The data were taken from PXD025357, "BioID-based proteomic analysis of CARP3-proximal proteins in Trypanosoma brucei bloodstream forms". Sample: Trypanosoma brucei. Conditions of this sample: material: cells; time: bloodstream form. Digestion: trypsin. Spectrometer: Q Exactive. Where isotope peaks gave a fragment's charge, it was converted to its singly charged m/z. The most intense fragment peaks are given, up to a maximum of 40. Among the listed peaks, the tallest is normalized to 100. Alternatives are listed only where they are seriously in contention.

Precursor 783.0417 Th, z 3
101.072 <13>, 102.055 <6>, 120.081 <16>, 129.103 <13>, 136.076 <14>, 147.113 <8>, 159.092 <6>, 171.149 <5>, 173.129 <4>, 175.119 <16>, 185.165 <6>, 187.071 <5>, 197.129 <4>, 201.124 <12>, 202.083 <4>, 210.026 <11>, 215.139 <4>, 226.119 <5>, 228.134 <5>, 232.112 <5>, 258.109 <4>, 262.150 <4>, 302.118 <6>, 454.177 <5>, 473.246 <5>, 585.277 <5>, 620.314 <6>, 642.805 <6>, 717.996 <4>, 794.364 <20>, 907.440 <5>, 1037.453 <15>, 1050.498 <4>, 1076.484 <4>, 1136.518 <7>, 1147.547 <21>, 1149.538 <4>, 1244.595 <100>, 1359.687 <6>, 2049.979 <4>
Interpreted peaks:
mz,ion
175.119,y1 +R
1050.498,y8
1147.547,y9 +P
1244.595,y10 +P
302.118,b2 +[Acetyl]-MQ
101.072,immonium Q
102.055,immonium E
Top candidate: [Acetyl]-MQTC[Carbamidomethyl]LLSNIPPC[Carbamidomethyl]TEDELKR, probability 0.90
Mods: acetylation on the N-terminus, carbamidomethylation on C4 and carbamidomethylation on C12
Elemental formula: C97H163N27O34S3
Monoisotopic mass: 2346.1018 Da
Mass error: +0.6 ppm
Bonds covered: 5 of 18
Protein match: RNA-binding protein, putative (Tb11.01.5690, Q382C7)
Position in protein: 1-19
Protein's organism: Trypanosoma brucei
Observed mass: 2346.103 Da